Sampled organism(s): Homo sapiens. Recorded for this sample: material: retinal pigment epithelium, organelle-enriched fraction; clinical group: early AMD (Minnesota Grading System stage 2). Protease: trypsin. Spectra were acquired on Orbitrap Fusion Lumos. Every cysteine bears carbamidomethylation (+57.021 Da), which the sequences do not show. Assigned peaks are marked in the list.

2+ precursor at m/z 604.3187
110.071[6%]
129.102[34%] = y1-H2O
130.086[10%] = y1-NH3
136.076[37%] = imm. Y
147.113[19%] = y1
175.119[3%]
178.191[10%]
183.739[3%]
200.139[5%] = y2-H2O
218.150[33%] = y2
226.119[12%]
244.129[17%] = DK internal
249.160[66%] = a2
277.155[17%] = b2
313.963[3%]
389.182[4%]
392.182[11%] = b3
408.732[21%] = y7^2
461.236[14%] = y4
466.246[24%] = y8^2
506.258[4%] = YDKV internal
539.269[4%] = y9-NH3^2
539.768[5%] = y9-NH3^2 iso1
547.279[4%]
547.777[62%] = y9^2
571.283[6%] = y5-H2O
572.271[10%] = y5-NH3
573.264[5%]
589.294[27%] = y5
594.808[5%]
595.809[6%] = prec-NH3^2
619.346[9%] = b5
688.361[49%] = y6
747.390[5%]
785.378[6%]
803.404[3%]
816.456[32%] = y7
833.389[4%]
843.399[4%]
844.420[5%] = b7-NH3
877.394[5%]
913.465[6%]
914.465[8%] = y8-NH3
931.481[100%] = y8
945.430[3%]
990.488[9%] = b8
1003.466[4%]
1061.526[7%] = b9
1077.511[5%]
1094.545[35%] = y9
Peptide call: IYDKVQNEAK
ID confidence: almost certain
Also possible: none in contention
Modifications: none
Elemental formula: C53H86N14O18
Calculated mass: 1206.6245 Da
Precursor mass error: -1.3 ppm
Bond coverage: 8 of 9
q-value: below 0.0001
Measured neutral mass: 1206.623 Da
Order taken from the database: N7-E8